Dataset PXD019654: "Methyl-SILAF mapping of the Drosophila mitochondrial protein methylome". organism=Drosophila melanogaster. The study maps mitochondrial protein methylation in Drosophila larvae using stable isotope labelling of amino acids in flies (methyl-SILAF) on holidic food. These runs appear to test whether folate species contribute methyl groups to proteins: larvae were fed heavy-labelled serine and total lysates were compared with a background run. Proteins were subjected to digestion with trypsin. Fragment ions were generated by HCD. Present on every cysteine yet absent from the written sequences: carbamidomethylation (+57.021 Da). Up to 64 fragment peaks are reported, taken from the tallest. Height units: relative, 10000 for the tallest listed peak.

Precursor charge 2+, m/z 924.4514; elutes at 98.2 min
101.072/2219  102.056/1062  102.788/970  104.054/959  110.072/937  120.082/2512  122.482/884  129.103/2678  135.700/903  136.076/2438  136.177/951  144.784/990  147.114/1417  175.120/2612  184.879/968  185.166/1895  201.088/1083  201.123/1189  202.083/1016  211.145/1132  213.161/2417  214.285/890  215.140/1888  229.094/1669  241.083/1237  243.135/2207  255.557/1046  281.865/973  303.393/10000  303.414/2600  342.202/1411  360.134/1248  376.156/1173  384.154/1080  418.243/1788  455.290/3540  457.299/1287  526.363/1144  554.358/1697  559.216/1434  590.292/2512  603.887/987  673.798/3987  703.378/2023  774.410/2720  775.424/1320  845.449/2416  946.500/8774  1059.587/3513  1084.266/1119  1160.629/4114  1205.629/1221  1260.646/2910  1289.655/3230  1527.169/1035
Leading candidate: SNNNEETITAALGDSGVR
Conf.: good, 90%
Modified residues: none
Molecular formula: C73H122N24O32
Monoisotopic mass: 1846.8657 Da
Precursor error: +12.2 ppm
Matched intensity: 33%
Termini: one end was not made by the enzyme
Order not fixed by the main ion series: S1-N2, N3-E5, G13-D14, S15-V17
Annotated peaks:
  175.120 y1
  418.243 y4
  590.292 y6
  703.378 y7
  774.410 y8
  845.449 y9
  946.500 y10
  1059.587 y11
  1160.629 y12
  1289.655 y13
  202.083 b2
  559.216 b5
  102.056 Imm-E